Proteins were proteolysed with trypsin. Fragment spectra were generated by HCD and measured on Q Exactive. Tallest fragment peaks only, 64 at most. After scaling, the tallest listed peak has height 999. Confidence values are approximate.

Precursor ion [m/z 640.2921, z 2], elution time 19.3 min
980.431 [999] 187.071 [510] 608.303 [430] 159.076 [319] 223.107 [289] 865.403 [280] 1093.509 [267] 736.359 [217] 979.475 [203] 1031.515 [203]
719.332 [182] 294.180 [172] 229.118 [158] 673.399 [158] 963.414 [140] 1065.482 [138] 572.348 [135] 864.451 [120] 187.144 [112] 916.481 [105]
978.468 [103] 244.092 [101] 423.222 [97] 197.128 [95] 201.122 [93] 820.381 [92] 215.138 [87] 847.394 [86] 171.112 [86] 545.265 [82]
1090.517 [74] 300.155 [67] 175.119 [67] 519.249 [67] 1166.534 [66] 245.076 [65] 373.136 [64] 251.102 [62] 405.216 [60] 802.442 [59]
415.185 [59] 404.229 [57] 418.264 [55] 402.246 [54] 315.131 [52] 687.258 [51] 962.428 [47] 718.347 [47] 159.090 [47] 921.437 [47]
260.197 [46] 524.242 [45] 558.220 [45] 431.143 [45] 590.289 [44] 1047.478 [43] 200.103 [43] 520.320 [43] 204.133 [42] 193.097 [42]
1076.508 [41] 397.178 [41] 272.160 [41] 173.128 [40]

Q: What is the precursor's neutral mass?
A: M = (m/z − 1.00728) × 2 = 1278.570 Da.

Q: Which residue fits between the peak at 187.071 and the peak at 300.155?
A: That is a gap of 113.084, so it matches leucine or isoleucine (L/I) (residue mass 113.084).

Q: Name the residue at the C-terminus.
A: Lysine (K).

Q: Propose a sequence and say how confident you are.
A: GEIDEQGQEFK (prob. 99%)

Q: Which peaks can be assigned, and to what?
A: [(159.08, "a2"), (187.07, "b2"), (201.12, "int. ID-CO"), (229.12, "int. ID"), (245.08, "int. DE"), (272.16, "a3"), (294.18, "y2"), (300.16, "b3"), (315.13, "int. EQG"), (373.14, "int. DEQ"), (405.22, "y3-H2O"), (415.19, "b4"), (423.22, "y3"), (590.29, "y5-H2O"), (608.30, "y5"), (718.35, "y6-H2O"), (719.33, "y6-NH3"), (736.36, "y6"), (847.39, "y7-H2O"), (865.40, "y7"), (962.43, "y8-H2O"), (980.43, "y8"), (1093.51, "y9")]

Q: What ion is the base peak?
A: The peak at m/z 980.431 belongs to y8, i.e. the last 8 residues (DEQGQEFK), charge 1+.

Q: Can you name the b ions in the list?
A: b2, b3 and b4.